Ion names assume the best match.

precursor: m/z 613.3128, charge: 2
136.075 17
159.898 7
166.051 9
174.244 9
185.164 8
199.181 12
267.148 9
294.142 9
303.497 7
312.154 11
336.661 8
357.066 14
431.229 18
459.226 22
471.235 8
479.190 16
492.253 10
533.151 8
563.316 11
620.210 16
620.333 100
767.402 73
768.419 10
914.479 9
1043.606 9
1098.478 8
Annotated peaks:
b3-H2O	294.142
b3	312.154
a4	431.229
b4	459.226
y5	563.316
y6	620.333
y7	767.402
y8	914.479
Likeliest peptide: [Gln->pyro-Glu]-QSLFFGSLTSR 0.90
Formula: C56H84N14O17; Calculated mass: 1224.6139 Da; Intensity explained: 57%; Bond coverage: 4 of 10; Observed mass: 1224.611 Da

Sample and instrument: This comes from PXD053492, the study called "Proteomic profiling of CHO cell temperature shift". This sample is of Cricetulus griseus origin. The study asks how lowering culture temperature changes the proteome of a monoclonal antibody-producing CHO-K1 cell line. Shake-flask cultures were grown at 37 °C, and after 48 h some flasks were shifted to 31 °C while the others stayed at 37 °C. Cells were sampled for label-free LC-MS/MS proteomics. Conditions of this sample: strain: CHO-K1 (monoclonal antibody producing); material: cells; medium: SFM-II; treatment: temperature shift to 31 °C. Digest: trypsin. The peptide ions were fragmented by HCD; the mass spectrometer was Orbitrap Eclipse.